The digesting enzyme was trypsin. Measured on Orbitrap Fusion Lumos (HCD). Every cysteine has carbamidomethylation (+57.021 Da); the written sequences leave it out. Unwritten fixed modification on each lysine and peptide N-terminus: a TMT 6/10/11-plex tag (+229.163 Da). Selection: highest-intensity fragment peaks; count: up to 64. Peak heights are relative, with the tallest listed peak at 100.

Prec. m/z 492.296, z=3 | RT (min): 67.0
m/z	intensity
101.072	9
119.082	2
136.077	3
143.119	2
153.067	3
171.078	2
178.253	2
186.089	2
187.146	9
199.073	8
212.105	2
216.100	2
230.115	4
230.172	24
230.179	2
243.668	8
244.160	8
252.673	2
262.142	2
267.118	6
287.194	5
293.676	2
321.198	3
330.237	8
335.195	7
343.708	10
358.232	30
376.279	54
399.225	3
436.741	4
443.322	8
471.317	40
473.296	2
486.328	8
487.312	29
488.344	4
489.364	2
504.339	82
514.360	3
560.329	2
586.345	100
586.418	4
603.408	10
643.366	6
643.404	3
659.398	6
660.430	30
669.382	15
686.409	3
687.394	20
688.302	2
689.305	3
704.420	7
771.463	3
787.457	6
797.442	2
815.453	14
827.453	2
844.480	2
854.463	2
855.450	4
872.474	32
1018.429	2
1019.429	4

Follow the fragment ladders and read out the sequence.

Precursor m/z 492.296 at 3+ works out to 1473.866 Da neutral mass.

Beginning at water plus a proton (19.018), read the y ions from the C-terminus:
y1 376.279: +357.261 = K(+229.16)
y2 504.339: +128.060 = Q
y3 603.408: +99.069 = V
y4 660.430: +57.022 = G
The whole peptide (MH+) lies 814.44 above the last y ion, matching a gap of unknown composition

b ions read from the N-terminal end; the starting point is a proton (1.007):
b1 287.194: +286.187 = G with the terminal +229.16
b2 358.232: +71.038 = A
b3 471.317: +113.085 = L/I
b4 586.345: +115.028 = D
b5 687.394: +101.049 = T
b6 815.453: +128.059 = Q
b7 872.474: +57.021 = G
Last b ion to MH+ minus water: 584.39 = a gap of unknown composition

Match: GALDTQGVQK, calculated mass 1473.856 Da. Telling L from I takes more than these masses.

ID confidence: very strong
What each peak is: 101.072 immonium Q, 186.089 internal QG, 212.105 internal TQ-H2O, 230.115 internal TQ, 230.172 cleaved tag, 244.160 y2-NH3++, 252.673 y2++, 287.194 b1, 330.237 a2, 358.232 b2, 376.279 y1, 443.322 a3, 471.317 b3, 486.328 y2-H2O, 487.312 y2-NH3, 504.339 y2, 586.345 b4, 603.408 y3, 643.404 y4-NH3, 659.398 a5, 660.430 y4, 669.382 b5-H2O, 687.394 b5, 771.463 y5-NH3, 787.457 a6, 797.442 b6-H2O, 815.453 b6, 844.480 a7, 854.463 b7-H2O, 855.450 b7-NH3, 872.474 b7